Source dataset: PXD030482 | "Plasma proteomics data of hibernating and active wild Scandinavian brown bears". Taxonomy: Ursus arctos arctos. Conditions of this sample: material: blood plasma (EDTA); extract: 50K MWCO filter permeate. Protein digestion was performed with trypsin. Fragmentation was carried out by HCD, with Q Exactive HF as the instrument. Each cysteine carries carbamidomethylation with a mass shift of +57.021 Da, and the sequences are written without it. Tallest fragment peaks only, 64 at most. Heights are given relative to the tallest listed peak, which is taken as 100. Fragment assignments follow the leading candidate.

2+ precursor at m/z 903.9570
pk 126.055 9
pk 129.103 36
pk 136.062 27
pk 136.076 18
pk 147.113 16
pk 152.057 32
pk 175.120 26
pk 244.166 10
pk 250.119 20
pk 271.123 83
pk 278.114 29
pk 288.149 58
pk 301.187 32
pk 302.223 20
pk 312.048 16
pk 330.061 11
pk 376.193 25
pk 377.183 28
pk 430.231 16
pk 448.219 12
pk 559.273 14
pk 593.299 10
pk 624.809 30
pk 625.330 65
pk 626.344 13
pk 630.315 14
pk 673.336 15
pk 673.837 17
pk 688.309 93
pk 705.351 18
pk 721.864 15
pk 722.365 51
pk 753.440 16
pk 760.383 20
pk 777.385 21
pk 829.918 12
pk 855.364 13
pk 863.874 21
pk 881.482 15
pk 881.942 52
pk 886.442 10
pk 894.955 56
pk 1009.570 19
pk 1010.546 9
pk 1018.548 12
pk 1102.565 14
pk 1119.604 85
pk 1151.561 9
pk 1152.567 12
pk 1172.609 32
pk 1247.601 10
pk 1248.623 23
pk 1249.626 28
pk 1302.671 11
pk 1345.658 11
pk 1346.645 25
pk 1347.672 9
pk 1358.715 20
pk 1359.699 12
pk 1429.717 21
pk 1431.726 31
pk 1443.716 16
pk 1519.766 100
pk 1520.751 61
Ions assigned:
| m/z | ion |
|---|---|
| 175.12 | y1 |
| 376.19 | y3 |
| 705.35 | y6 |
| 1018.55 | y9 |
| 1119.60 | y10 |
| 1519.77 | y14 |
| 760.38 | y14^2 |
| 288.15 | b2 |
| 688.31 | b6 |
| 1102.57 | b10 |
| 1302.67 | b12 |
| 1431.73 | b13 |
| 829.92 | y15-NH3^2 |
| 271.12 | b2-NH3 |
| 593.30 | b11-H2O^2 |
| 894.96 | precursor-H2O^2 |
Leading candidate: MRPSTDTLTVTVENSR
Confidence in the match: fairly high
Mods: none
Formula: C73H127N23O28S
Mass error: +2.9 ppm
Share of listed intensity explained: 39%
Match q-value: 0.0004
Residues whose order the peaks leave open: M1-R2, P3-D6, L8-V10, T11-V12, N14-S15